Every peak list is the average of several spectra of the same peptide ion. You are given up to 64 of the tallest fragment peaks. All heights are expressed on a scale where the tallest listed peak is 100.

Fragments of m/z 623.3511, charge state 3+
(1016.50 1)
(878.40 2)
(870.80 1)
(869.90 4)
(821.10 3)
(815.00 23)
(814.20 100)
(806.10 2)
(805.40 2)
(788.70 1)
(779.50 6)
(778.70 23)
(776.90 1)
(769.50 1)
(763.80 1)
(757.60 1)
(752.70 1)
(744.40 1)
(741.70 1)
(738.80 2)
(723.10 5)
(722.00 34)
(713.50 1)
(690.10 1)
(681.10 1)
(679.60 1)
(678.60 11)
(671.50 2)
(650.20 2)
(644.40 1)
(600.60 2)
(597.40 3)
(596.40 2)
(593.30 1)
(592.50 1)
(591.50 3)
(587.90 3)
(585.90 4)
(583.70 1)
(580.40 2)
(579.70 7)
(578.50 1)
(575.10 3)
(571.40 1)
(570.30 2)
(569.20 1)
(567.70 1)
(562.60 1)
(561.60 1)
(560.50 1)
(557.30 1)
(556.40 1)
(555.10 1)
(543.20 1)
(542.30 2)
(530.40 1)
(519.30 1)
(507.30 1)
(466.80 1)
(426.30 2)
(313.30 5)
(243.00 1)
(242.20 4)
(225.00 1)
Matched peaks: {"650.20": "y12++", "678.60": "y13++ +G", "722.00": "y14++ +S", "778.70": "y15++ +I", "814.20": "y16++ +A", "878.40": "y17++ +Q", "313.30": "b3 +IQA", "542.30": "a6"}
First choice: IQAISGAGQQHASVFLLK
ID confidence: 0.90
PTMs: none
Protein: Xylulose kinase (xks1, Q9C0U6)
Residues: 78-95

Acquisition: The sample under study is from Schizosaccharomyces pombe. Spectra were acquired by CID fragmentation. Low-resolution MS/MS; allow 0.5 m/z on fragment masses.